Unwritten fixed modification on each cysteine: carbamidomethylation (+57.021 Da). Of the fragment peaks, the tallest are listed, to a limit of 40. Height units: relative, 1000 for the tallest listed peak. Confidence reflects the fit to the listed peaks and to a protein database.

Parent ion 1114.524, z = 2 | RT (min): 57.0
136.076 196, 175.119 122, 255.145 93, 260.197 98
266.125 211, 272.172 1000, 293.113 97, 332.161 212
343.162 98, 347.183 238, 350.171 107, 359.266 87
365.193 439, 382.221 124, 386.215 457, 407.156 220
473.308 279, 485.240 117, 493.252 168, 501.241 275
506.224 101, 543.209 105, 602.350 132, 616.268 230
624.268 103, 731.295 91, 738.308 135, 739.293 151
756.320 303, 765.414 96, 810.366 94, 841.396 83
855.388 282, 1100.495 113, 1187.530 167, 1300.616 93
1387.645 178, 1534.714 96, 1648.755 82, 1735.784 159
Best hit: NLHQSNFSLSGAQIDDN[Deamidated]NPR (more likely than not, 70%); else NLHQSNFSLSGAQIDDNN[Deamidated]PR (less likely, 25%)
Too few site-determining ions to place the modification firmly.
From protein: Dihydropyrimidinase-related protein 1 (CRMP1, Q14194); Position in protein: 533-552; Protein's organism: Homo sapiens
Peaks accounted for under the best match:
136.076 196 [n/a], 175.119 122 [y1], 255.145 93 [y2-NH3], 260.197 98 [n/a]
266.125 211 [int HQ], 272.172 1000 [y2], 293.113 97 [n/a], 332.161 212 [n/a]
343.162 98 [n/a], 347.183 238 [b3-H2O], 350.171 107 [n/a], 359.266 87 [n/a]
365.193 439 [b3], 382.221 124 [n/a], 386.215 457 [y3], 407.156 220 [n/a]
473.308 279 [n/a], 485.240 117 [n/a], 493.252 168 [b4], 501.241 275 [y4]
506.224 101 [n/a], 543.209 105 [n/a], 602.350 132 [n/a], 616.268 230 [y5]
624.268 103 [n/a], 731.295 91 [y6], 738.308 135 [n/a], 739.293 151 [n/a]
756.320 303 [n/a], 765.414 96 [n/a], 810.366 94 [n/a], 841.396 83 [b7]
855.388 282 [n/a], 1100.495 113 [y10], 1187.530 167 [y11], 1300.616 93 [y12]
1387.645 178 [y13], 1534.714 96 [y14], 1648.755 82 [y15], 1735.784 159 [y16]

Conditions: Species of origin: Homo sapiens. The sample: clinical group: histologically normal; time: fetal; material: brain; extract: basic reversed-phase peptide fractionation; method: basic reversed-phase fractionation, LTQ Orbitrap Elite; fraction: 02. The protease here was trypsin. The spectra were recorded with HCD fragmentation.